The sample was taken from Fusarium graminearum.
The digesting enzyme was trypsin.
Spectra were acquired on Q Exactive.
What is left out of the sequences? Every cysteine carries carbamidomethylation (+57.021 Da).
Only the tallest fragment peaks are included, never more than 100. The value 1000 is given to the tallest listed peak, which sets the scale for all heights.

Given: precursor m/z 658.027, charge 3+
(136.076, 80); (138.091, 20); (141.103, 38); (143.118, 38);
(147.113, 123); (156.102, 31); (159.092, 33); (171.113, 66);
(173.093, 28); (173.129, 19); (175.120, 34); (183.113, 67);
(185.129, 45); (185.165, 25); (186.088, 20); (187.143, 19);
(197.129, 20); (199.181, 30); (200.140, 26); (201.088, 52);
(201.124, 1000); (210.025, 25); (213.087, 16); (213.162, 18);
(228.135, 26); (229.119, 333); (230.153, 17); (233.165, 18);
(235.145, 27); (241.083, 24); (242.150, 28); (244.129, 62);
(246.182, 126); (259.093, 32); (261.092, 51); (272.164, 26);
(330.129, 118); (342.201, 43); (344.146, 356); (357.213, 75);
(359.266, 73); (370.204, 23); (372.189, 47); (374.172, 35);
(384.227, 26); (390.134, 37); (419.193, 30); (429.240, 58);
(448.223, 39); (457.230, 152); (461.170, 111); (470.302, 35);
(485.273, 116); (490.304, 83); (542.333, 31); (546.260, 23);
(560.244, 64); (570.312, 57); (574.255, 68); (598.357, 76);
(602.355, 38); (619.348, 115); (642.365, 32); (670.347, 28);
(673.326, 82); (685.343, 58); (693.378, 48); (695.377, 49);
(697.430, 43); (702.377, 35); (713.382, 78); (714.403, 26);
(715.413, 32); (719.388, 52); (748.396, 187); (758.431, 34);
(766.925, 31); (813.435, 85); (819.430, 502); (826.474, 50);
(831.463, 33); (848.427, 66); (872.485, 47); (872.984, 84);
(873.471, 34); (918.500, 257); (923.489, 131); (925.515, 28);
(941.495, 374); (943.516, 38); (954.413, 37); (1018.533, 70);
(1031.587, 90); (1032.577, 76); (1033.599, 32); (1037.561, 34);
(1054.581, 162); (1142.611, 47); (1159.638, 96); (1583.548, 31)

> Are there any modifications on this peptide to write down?
No, none.

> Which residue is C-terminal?
It is lysine (K).

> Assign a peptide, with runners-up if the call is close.
1. DLDILDKQIVAEEMIVK (confident)

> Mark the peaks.
143.118 VA-CO internal
147.113 y(1)
171.113 VA internal
173.093 AE-CO internal
185.165 IV-CO internal
201.088 AE internal
201.124 a(2)
213.162 IV internal
229.119 b(2)
241.083 EE-H2O internal
242.150 QI internal
244.129 DK internal
246.182 y(2)
259.093 EE internal
261.092 EM internal
330.129 AEE internal
342.201 LDI internal
344.146 b(3)
357.213 LDK internal
359.266 y(3)
372.189 DKQ internal
390.134 EEM internal
457.230 b(4)
461.170 AEEM internal
470.302 ILDK internal
485.273 LDKQ internal
490.304 y(4)
570.312 b(5)
619.348 y(5)
685.343 b(6)
693.378 y(12)-NH3^2
748.396 y(6)
758.431 y(13)^2
813.435 b(7)
819.430 y(7)
872.485 y(15)^2
872.984 y(15)^2 13C
918.500 y(8)
923.489 b(8)-H2O
941.495 b(8)
1031.587 y(9)
1037.561 b(9)-NH3
1054.581 b(9)
1142.611 y(10)-NH3
1159.638 y(10)

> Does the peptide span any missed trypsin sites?
1, after K7.

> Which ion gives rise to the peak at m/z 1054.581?
m/z 1054.581: b(9), the first 9 residues (DLDILDKQI), charge 1+.

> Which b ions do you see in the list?
b2, b3, b4, b5, b6, b7, b8 and b9.

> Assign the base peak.
m/z 201.124 is a(2): the first 2 residues (DL), charge 1+, minus CO.